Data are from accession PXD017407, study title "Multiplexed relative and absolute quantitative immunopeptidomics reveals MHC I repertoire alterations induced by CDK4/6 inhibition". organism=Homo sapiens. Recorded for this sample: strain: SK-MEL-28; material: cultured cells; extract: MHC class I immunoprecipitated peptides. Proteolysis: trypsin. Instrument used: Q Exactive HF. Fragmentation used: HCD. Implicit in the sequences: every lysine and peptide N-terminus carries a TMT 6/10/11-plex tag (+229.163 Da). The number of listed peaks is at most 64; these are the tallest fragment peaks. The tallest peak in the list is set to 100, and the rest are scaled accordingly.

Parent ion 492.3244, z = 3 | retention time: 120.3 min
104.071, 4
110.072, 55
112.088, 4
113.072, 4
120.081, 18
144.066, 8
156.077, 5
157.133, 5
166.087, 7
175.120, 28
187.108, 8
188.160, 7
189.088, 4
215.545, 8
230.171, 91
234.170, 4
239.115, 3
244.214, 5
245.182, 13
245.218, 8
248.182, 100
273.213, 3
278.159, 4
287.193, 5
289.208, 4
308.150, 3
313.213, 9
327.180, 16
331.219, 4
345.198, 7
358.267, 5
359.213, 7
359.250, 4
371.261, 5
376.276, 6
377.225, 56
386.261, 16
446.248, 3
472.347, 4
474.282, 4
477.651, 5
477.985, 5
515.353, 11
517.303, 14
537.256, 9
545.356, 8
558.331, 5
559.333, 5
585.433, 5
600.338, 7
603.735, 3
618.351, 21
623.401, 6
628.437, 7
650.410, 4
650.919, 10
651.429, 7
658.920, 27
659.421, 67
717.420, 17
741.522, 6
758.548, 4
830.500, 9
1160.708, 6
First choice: GVMTVLIKR (very high)
Calculated monoisotopic mass: 1473.9471 Da; Precursor error: +2.9 ppm; Matched intensity: 31%; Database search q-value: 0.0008; Neutral mass: 1473.951 Da; Termini: one end was not made by the enzyme
Marked peaks: 112.088 [Imm-R-NH3], 175.120 [y(1)], 230.171 [whole tag], 287.193 [b(1)], 358.267 [a(2)], 371.261 [y(4)-NH3^2], 386.261 [b(2)], 515.353 [y(2)-NH3], 517.303 [b(3)], 545.356 [y(7)^2], 600.338 [b(4)-H2O], 618.351 [b(4)], 628.437 [y(3)-NH3], 717.420 [b(5)], 741.522 [y(4)-NH3], 758.548 [y(4)], 830.500 [b(6)]